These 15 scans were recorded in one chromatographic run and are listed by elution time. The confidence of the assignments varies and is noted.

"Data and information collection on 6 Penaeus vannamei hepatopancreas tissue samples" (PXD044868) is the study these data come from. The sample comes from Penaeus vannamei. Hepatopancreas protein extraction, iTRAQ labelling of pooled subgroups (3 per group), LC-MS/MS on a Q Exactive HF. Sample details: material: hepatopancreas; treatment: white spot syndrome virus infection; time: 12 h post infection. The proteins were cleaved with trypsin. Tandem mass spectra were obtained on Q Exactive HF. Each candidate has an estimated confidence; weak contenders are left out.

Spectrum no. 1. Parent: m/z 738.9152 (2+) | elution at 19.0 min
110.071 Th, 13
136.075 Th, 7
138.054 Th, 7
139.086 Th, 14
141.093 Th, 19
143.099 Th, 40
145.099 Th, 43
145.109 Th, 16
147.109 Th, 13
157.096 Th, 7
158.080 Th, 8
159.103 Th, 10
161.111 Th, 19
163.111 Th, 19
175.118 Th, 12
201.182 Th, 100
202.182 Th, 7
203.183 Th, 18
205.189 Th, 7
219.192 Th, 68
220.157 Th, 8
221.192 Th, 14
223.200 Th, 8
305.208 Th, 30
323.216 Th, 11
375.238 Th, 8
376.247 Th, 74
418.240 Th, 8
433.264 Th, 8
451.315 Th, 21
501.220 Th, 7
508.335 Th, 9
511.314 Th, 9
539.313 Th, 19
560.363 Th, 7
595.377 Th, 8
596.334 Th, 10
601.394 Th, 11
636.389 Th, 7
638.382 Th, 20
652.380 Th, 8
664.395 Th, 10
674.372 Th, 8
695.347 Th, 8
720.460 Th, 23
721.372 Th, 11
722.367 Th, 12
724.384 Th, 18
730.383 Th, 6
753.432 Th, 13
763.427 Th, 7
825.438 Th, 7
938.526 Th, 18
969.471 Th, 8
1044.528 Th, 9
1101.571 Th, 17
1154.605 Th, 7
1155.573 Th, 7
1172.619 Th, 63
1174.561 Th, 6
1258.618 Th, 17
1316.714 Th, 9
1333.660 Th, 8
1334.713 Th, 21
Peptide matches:
#1 (+304.21)-AYGQTGSGK(+304.21) 99%
Intensity explained: 26%
Backbone bonds with an ion: 8 of 8
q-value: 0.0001
Neutral mass: 1475.816 Da
Stretches of unproven order: none
Fragment ions: y1 451.315 | y2 508.335 | y3 595.377 | y4 652.380 | y5 753.432 | y7 938.526 | y8 1101.571 | b1 376.247 | b2 539.313 | b3 596.334 | b4 724.384 | b5 825.438 | b7 969.471 | a2 511.314 | immonium Y 136.075 | cleaved tag 305.208

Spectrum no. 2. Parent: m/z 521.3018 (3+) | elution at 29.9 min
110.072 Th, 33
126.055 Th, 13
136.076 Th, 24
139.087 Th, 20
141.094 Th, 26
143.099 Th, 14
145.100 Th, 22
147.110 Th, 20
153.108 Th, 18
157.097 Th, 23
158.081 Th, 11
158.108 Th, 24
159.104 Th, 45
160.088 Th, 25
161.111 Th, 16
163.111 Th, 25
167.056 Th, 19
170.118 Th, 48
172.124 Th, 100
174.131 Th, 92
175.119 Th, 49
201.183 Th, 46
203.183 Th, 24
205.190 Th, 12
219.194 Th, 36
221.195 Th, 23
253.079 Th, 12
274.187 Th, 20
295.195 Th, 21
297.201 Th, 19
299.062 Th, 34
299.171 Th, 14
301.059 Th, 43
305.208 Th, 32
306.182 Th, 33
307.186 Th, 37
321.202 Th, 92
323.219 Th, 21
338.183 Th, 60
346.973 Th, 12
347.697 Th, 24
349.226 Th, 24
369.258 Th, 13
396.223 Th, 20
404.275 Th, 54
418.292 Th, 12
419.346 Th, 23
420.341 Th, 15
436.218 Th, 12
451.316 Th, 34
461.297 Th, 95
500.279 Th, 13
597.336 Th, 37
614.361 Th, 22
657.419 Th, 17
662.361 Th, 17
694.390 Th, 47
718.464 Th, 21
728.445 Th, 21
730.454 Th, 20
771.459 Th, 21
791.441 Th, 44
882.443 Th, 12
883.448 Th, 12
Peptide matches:
#1 (+304.21)-VGPVNPPPPEVR 99%
Intensity explained: 24%
Backbone bonds with an ion: 9 of 11
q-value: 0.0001
Neutral mass: 1560.884 Da
Stretches of unproven order: P3-V4, P9-E10
Fragment ions: y1 175.119 | y2 274.187 | y4 500.279 | y5 597.336 | y5^2 299.171 | y6 694.390 | y6^2 347.697 | y7 791.441 | y7^2 396.223 | b1 404.275 | b2 461.297 | b4 657.419 | b5 771.459

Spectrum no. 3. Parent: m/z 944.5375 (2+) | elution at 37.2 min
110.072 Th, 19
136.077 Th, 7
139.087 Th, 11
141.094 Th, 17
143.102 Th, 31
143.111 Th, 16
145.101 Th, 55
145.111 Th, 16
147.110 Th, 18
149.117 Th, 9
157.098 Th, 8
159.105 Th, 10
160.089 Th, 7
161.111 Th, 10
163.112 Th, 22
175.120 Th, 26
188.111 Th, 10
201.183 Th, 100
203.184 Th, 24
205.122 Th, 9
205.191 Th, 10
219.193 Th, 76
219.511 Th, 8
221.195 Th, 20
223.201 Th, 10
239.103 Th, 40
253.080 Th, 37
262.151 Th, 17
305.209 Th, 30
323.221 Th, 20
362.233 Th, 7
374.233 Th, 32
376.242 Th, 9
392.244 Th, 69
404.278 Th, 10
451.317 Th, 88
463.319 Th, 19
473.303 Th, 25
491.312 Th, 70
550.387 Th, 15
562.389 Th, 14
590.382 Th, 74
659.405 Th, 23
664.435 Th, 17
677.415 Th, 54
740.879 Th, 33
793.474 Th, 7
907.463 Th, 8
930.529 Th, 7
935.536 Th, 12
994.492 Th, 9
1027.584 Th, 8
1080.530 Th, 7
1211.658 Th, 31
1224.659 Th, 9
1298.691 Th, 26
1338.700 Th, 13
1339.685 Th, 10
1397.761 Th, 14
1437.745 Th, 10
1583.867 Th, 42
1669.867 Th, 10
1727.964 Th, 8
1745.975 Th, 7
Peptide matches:
#1 (+304.21)-SVVSPSSFENVK(+304.21) 99%
Intensity explained: 41%
Backbone bonds with an ion: 9 of 11
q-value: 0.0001
Neutral mass: 1887.060 Da
Stretches of unproven order: P5-S6, S7-F8
Fragment ions: y1 451.317 | y2 550.387 | y3 664.435 | y4 793.474 | y6 1027.584 | y8 1211.658 | y9 1298.691 | y10 1397.761 | b1 392.244 | b2 491.312 | b3 590.382 | b4 677.415 | b9 1224.659 | b10 1338.700 | b11 1437.745 | b2-H2O 473.303 | b4-H2O 659.405 | b7-H2O 930.529 | a2 463.319 | a3 562.389 | prec-H2O^2 935.536

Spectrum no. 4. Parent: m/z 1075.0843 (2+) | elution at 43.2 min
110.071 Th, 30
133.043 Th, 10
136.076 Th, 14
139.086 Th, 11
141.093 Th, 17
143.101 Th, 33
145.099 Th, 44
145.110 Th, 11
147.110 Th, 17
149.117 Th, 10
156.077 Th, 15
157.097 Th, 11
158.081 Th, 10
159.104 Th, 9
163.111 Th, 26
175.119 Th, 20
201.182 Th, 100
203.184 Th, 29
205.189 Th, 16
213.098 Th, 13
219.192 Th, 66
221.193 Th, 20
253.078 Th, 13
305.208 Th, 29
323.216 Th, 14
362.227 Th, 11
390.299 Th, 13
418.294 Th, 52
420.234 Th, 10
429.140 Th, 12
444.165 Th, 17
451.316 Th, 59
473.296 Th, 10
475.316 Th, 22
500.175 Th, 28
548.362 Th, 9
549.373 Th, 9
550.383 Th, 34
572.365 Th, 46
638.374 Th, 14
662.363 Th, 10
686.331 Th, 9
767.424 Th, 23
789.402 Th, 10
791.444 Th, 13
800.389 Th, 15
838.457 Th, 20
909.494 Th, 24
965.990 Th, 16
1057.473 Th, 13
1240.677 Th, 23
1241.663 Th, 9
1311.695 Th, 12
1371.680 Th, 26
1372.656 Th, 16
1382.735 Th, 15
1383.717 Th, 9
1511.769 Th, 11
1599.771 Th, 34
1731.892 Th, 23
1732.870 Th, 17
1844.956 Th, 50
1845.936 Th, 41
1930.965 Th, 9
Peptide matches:
#1 (+304.21)-LGYEAAPVEDIDVK(+304.21) + a sodium ion in place of a proton (+21.982 Da) (site open) 90%
Neutral mass: 2148.154 Da
Fragment ions: y1 451.316 | y2 550.383 | y8 1240.677 | y9 1311.695 | y10 1382.735 | y11 1511.769 | b1 418.294 | b2 475.316 | b3 638.374 | b4 767.424 | b5 838.457 | b6 909.494 | b10 1371.680 | b12 1599.771 | a1 390.299 | immonium Y 136.076 | cleaved tag 305.208

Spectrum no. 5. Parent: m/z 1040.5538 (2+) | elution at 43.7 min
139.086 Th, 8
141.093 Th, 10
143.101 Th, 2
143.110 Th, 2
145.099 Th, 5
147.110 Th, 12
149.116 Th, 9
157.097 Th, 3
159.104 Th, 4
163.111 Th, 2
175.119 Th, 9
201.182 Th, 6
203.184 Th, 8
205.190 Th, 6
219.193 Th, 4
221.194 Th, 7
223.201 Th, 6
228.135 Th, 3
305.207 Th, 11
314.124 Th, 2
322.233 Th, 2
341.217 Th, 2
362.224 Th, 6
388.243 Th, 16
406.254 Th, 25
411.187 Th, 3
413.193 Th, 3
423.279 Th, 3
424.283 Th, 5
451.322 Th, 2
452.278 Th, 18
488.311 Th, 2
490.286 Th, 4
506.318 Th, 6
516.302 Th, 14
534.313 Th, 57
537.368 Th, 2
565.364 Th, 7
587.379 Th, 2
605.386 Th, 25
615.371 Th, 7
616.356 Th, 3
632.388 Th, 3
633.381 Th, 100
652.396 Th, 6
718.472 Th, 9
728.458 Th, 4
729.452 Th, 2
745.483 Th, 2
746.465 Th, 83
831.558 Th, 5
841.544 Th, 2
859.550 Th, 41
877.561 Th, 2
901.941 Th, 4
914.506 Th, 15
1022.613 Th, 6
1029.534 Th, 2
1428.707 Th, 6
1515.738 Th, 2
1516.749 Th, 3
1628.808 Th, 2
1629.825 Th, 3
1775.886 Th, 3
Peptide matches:
#1 (+304.21)-FLSPQSSN(+0.98)AVQLNVDR 70%
Neutral mass: 2079.093 Da
Fragment ions: y1 175.119 | y8 914.506 | y9 1029.534 | y13 1428.707 | y14 1515.738 | y15 1628.808 | b1 452.278 | b2 565.364 | b3 652.396 | a1 424.283 | a2 537.368 | y14 isotope 1516.749 | y15 isotope 1629.825

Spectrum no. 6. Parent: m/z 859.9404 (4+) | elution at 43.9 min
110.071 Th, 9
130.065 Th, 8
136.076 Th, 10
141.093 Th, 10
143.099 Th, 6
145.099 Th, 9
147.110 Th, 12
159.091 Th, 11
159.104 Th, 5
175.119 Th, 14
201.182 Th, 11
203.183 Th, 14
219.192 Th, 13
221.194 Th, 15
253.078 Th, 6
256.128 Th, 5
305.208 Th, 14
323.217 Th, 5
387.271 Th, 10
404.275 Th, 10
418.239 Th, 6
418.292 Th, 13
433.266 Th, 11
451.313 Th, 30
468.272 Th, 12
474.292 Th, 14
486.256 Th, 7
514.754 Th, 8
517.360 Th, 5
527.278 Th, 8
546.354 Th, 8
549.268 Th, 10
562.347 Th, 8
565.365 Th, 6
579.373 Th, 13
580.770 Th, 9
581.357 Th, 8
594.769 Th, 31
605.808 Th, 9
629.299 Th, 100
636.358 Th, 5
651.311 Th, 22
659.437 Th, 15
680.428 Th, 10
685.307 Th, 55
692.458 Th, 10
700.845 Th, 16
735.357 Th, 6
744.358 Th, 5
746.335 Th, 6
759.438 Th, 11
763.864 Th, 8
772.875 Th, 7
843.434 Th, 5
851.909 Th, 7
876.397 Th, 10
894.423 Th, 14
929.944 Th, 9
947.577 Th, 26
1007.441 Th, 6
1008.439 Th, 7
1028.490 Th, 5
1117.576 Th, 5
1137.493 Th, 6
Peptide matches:
#1 (+304.21)-QGHAASGDC(+57.02)IVSGWGALTEGGSSPSALQK(+304.21) 90%
Intensity explained: 34%
Backbone bonds with an ion: 13 of 28
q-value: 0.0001
Neutral mass: 3435.732 Da
Stretches of unproven order: G2-D8, W14-G15, L17-S23, P24-A26
Fragment ions: y1 451.313 | y2 579.373 | y3 692.458 | y6 947.577 | y6^2 474.292 | b1 433.266 | b8 1028.490 | b8^2 514.754 | b9^2 594.769 | b10^2 651.311 | b11^2 700.845 | b12^2 744.358 | b13^2 772.875 | b15^2 894.423 | b16^2 929.944 | y2-NH3 562.347 | b12-H2O^2 735.357 | b13-H2O^2 763.864 | int(PSA) 256.128 | immonium H 110.071 | immonium W 159.091

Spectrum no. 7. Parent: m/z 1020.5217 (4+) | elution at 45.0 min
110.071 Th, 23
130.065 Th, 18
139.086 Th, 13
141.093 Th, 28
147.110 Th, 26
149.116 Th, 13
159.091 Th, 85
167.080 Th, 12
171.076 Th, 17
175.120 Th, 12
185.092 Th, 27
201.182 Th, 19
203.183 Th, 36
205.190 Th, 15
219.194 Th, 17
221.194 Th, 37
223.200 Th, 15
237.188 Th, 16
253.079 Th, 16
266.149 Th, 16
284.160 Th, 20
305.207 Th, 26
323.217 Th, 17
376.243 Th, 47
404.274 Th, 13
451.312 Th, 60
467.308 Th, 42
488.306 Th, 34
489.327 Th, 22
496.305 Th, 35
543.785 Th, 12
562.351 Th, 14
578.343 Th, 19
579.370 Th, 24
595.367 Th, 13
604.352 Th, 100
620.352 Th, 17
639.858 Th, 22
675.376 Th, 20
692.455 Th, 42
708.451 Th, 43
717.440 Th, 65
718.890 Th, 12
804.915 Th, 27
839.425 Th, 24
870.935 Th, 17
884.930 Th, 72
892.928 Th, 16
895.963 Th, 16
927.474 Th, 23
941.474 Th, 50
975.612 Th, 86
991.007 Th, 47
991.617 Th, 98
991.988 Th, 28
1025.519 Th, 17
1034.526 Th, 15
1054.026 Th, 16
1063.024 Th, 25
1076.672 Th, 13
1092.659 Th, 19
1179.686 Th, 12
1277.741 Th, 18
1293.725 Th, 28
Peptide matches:
#1 (+304.21)-AIDIPAQGHAASGDC(+57.02)IVSGWGTTSEGGSTP(+15.99)SVLQK(+304.21) 60%
Neutral mass: 4078.058 Da
Fragment ions: y1 451.312 | y2 579.370 | y3 692.455 | y6 991.617 | y6^2 496.305 | y7 1092.659 | y8 1179.686 | y10 1293.725 | b1 376.243 | b2 489.327 | b3 604.352 | b4 717.440 | b10^2 639.858 | b11^2 675.376 | b12^2 718.890 | b14^2 804.915 | b15^2 884.930 | b16^2 941.474 | b17^2 991.007 | b18^2 1034.526 | b19^2 1063.024 | y2-NH3 562.351 | b18-H2O^2 1025.519 | b19-H2O^2 1054.026 | immonium H 110.071 | immonium W 159.091

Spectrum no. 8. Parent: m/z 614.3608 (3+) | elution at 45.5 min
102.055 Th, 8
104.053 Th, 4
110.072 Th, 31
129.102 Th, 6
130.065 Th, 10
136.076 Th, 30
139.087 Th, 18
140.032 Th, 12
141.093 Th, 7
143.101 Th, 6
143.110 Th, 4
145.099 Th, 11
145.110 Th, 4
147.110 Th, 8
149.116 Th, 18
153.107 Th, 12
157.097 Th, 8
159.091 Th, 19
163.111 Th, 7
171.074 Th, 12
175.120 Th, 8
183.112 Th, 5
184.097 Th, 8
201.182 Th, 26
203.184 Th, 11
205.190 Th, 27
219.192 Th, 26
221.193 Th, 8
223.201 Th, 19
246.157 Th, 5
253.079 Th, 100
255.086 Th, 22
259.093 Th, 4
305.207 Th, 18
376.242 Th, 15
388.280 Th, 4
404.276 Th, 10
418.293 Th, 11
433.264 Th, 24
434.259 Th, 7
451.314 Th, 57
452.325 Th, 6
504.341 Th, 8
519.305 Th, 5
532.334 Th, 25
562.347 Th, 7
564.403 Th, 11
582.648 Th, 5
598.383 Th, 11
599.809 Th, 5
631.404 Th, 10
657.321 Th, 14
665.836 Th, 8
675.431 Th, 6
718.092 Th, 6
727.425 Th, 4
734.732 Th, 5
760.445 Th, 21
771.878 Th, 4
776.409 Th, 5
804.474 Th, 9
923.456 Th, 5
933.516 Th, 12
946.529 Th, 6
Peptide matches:
#1 (+304.21)-ISGIEEVNMIK(+304.21) 85%
Intensity explained: 15%
Backbone bonds with an ion: 7 of 10
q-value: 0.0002
Neutral mass: 1840.061 Da
Stretches of unproven order: S2-G3, V7-M9
Fragment ions: y1 451.314 | y2 564.403 | y6^2 519.305 | b1 418.293 | b3 562.347 | b4 675.431 | b5 804.474 | b6 933.516 | immonium E 102.055 | immonium M 104.053

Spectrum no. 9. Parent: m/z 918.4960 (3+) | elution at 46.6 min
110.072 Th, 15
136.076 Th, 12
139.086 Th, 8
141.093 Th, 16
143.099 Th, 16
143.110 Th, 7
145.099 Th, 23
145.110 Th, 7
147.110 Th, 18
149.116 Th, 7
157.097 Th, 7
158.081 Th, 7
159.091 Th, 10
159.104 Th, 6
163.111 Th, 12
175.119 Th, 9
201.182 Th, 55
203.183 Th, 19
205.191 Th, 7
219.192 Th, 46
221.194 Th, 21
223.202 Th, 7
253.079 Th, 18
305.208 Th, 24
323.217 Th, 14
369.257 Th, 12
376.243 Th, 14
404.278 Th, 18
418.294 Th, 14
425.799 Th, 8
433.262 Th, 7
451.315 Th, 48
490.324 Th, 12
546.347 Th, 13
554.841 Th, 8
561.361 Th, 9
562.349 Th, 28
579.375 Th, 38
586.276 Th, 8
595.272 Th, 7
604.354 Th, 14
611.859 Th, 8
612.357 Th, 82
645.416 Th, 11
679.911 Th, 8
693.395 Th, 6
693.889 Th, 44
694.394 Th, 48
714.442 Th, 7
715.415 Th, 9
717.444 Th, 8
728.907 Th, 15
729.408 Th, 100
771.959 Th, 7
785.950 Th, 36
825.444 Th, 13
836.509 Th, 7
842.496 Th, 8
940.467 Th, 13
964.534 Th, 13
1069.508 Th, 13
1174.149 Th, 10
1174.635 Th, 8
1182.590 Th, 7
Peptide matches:
#1 (+304.21)-K(+304.21)LEEDYALLEDMN(+0.98)QK(+304.21) isolated at M+1 90%
Intensity explained: 49%
Backbone bonds with an ion: 14 of 14
Neutral mass: 2752.466 Da (M+1 peak)
Stretches of unproven order: none
Fragment ions: y1 451.315 | y2 579.375 | y3 694.394 | y4 825.444 | y5 940.467 | y6 1069.508 | y7 1182.590 | b1^2 369.257 | b2^2 425.799 | b3^2 490.324 | b4^2 554.841 | b5^2 612.357 | b6^2 693.889 | b7^2 729.408 | b8^2 785.950 | b9^2 842.496 | b11^2 964.534 | y2-H2O 561.361 | y2-NH3 562.349 | immonium Y 136.076

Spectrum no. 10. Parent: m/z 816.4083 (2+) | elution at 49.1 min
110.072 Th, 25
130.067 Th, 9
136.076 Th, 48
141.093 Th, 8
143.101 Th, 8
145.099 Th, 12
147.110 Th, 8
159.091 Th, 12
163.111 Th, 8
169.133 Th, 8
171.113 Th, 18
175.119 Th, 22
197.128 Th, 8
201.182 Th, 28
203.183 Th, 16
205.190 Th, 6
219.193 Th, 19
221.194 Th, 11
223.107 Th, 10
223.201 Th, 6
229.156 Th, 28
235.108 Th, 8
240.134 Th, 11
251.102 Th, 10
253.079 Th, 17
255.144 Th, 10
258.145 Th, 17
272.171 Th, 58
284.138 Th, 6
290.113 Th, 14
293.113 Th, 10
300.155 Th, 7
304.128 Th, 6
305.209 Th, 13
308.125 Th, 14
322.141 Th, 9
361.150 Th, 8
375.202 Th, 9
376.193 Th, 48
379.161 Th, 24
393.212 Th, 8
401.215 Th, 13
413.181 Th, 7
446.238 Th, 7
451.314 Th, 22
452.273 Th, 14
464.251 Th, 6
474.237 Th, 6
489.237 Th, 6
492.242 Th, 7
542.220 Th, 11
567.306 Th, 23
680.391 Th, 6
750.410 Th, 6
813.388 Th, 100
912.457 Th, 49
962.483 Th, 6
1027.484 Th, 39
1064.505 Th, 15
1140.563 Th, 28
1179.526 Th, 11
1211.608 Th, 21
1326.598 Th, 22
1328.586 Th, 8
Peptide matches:
#1 IGSYALDVPWEEPR 99%
Intensity explained: 57%
Backbone bonds with an ion: 10 of 13
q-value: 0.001
Neutral mass: 1630.802 Da
Stretches of unproven order: I1-G2, P9-E11
Fragment ions: y1 175.119 | y2 272.171 | y3 401.215 | y6 813.388 | y7 912.457 | y8 1027.484 | y9 1140.563 | y10 1211.608 | b2 171.113 | b3 258.145 | b5 492.242 | y2-NH3 255.144 | b3-H2O 240.134 | b5-H2O 474.237 | a5 464.251 | int(VP-CO) 169.133 | int(VP) 197.128 | int(SY-CO) 223.107 | int(YA) 235.108 | int(SY) 251.102 | int(PW) 284.138 | int(GSY-H2O) 290.113 | int(ALD) 300.155 | int(SYA-H2O) 304.128 | int(GSY) 308.125 | int(SYA) 322.141 | int(GSYA) 379.161 | int(PWE) 413.181 | int(PWEE) 542.220 | immonium Y 136.076 | immonium W 159.091

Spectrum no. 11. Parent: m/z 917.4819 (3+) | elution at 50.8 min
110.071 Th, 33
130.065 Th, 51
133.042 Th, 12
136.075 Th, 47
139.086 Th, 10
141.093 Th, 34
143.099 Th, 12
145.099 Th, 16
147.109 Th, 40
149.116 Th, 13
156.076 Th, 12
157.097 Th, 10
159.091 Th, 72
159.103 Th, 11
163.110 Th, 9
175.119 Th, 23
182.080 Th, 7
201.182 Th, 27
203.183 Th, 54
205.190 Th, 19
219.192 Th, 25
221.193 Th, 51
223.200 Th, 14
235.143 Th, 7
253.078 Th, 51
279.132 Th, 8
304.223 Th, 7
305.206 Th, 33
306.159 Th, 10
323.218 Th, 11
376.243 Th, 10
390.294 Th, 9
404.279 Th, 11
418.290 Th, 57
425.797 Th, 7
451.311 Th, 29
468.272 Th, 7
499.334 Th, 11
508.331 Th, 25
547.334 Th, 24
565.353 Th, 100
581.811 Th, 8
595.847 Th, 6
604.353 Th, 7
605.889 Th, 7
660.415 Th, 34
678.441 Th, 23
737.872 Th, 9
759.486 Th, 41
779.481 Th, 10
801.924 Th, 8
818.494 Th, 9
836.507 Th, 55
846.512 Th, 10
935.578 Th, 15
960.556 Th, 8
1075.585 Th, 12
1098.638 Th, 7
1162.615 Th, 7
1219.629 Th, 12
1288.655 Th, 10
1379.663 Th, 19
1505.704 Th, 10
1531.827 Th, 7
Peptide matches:
#1 (+304.21)-IEIVSNDSGC(+57.02)WSYVGTIGGK(+304.21) 99%
Intensity explained: 48%
Backbone bonds with an ion: 18 of 19
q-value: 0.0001
Neutral mass: 2749.424 Da
Stretches of unproven order: W11-S12
Fragment ions: y1 451.311 | y2 508.331 | y3 565.353 | y4 678.441 | y5 779.481 | y6 836.507 | y7 935.578 | y8 1098.638 | b1 418.290 | b2 547.334 | b3 660.415 | b4 759.486 | b5 846.512 | b6 960.556 | b7 1075.585 | b8 1162.615 | b9 1219.629 | b10 1379.663 | y6-H2O 818.494 | a1 390.294 | int(VG) 157.097 | immonium C(cam) 133.042 | immonium Y 136.075 | immonium W 159.091

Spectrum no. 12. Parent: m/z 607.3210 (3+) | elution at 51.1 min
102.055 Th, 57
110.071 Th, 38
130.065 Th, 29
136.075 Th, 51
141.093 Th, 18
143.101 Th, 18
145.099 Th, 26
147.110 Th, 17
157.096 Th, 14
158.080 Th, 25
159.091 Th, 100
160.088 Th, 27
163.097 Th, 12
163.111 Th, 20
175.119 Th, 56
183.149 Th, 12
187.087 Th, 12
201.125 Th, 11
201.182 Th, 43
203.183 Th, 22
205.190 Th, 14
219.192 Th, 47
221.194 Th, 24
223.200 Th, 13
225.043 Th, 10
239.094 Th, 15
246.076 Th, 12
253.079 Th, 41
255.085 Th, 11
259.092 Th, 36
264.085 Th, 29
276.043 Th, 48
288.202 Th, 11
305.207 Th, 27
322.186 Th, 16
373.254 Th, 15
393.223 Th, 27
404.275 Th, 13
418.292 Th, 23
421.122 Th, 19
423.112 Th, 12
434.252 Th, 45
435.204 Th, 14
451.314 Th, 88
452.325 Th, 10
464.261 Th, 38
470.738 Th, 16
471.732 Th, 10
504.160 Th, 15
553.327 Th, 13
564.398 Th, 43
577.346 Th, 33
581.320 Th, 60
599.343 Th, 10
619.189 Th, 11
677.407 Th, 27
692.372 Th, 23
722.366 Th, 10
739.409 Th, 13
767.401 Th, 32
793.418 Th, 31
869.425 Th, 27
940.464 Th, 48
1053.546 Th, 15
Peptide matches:
#1 (+304.21)-EFWIAFDHD(-18.01)VVR 45%
#2 (+304.21)-EFWIAFD(-18.01)HDVVR 45%
The doubt is over which residue is modified.
Neutral mass: 1818.941 Da
Fragment ions, taking the likeliest candidate: y1 175.119 | y3 373.254 | y6 722.366 | y7 869.425 | y8 940.464 | y8^2 470.738 | y9 1053.546 | b1 434.252 | b2 581.320 | b3 767.401 | a2 553.327 | a3 739.409 | immonium E 102.055 | immonium H 110.071 | immonium W 159.091

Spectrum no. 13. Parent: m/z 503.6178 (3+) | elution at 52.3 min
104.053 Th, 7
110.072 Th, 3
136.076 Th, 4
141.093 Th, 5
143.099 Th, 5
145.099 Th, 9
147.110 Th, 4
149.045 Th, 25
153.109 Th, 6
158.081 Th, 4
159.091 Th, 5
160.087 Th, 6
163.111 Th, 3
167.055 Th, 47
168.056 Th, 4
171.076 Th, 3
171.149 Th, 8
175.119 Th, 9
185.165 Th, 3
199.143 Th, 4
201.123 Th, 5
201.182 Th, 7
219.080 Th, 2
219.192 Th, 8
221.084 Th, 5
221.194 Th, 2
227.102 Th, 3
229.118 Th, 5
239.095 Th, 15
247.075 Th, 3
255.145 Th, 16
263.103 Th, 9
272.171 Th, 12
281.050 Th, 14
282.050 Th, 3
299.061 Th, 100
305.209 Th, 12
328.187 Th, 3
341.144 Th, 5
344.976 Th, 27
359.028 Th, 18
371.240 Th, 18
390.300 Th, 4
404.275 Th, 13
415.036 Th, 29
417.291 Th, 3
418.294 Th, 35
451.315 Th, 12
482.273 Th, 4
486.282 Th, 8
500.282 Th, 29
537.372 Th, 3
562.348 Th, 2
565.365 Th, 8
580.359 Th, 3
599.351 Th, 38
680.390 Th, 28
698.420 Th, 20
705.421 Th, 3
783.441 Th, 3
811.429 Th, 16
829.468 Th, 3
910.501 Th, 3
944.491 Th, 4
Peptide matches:
#1 (+304.21)-IFN(+0.98)MVVEVPR 99%
Intensity explained: 36%
Backbone bonds with an ion: 9 of 9
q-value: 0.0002
Neutral mass: 1507.832 Da
Stretches of unproven order: none
Fragment ions: y1 175.119 | y2 272.171 | y3 371.240 | y4 500.282 | y5 599.351 | y6 698.420 | y8 944.491 | b1 418.294 | b2 565.365 | b3 680.390 | b4 811.429 | b5 910.501 | y2-NH3 255.145 | y4-H2O 482.273 | a1 390.300 | a2 537.372 | a4 783.441 | int(VVE) 328.187 | immonium M 104.053

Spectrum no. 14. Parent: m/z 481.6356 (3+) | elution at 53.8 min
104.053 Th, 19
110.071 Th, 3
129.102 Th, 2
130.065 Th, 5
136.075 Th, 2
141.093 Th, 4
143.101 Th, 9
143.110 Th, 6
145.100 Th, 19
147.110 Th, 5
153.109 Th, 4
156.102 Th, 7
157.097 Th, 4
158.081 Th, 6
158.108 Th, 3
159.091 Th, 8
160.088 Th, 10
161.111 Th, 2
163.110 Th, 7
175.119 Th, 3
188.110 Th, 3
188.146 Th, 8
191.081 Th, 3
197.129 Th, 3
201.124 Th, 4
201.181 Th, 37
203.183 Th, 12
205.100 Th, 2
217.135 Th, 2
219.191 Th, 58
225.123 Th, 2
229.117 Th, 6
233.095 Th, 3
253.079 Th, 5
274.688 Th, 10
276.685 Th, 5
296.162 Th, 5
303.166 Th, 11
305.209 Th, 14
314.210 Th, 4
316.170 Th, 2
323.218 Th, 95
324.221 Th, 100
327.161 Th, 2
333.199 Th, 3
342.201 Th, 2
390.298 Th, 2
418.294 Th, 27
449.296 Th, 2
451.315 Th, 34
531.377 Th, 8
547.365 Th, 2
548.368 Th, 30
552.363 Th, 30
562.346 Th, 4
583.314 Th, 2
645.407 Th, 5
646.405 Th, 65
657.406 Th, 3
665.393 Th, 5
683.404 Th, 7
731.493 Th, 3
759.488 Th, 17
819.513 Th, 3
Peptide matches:
#1 (+304.21)-LLDLMTK(+304.21) isolated at M+1 99%
Intensity explained: 31%
Backbone bonds with an ion: 6 of 6
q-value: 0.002
Neutral mass: 1441.885 Da (M+1 peak)
Stretches of unproven order: none
Fragment ions: y1 451.315 | y2 552.363 | y2^2 276.685 | y3 683.404 | y6^3 342.201 | b1 418.294 | b2 531.377 | b3 646.405 | b4 759.488 | y3-H2O 665.393 | y3-H2O^2 333.199 | a1 390.298 | a4 731.493 | immonium M 104.053 | cleaved tag 305.209

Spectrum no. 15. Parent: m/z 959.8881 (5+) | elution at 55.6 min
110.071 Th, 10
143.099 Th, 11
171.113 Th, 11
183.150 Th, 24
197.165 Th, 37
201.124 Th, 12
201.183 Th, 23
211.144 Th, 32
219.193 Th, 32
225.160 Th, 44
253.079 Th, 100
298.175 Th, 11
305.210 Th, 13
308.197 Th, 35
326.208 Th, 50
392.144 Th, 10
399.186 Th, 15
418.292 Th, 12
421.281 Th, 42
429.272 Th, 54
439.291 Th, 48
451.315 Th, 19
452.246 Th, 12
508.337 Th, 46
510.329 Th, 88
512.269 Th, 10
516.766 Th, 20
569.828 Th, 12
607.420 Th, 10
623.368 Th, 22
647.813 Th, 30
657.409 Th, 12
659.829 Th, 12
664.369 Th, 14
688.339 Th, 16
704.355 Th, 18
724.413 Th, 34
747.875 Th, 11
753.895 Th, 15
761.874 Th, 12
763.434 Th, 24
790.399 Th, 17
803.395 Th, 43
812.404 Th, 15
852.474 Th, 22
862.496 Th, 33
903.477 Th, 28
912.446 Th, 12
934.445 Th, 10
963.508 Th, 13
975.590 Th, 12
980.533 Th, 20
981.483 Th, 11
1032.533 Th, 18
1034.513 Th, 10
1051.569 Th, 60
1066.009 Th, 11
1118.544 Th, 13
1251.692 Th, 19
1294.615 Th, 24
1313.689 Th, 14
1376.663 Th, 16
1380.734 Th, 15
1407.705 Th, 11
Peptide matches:
#1 (+304.21)-MDLVVIVTDGEADAAVEGLHENNDFIHYGIN(+0.98)GVYPDK(+304.21)R 40%
#2 (+304.21)-MDLVVIVTDGEADAAVEGLHENNDFIHYGINGVYPDK(+304.21)R isolated at M+1 10%
#3 (+304.21)-MDLVVIVTDGEADAAVEGLHENN(+0.98)DFIHYGINGVYPDK(+304.21)R 5%
#4 (+304.21)-MDLVVIVTDGEADAAVEGLHEN(+0.98)NDFIHYGINGVYPDK(+304.21)R 5%
Deamidation and a 13C precursor both add about 1 Da.
Neutral mass: 4794.404 Da
Fragment ions, taking the likeliest candidate: y2 607.420 | y7^2 569.828 | b3 664.369 | b4 763.434 | b5 862.496 | b6 975.590 | immonium H 110.071 | cleaved tag 305.210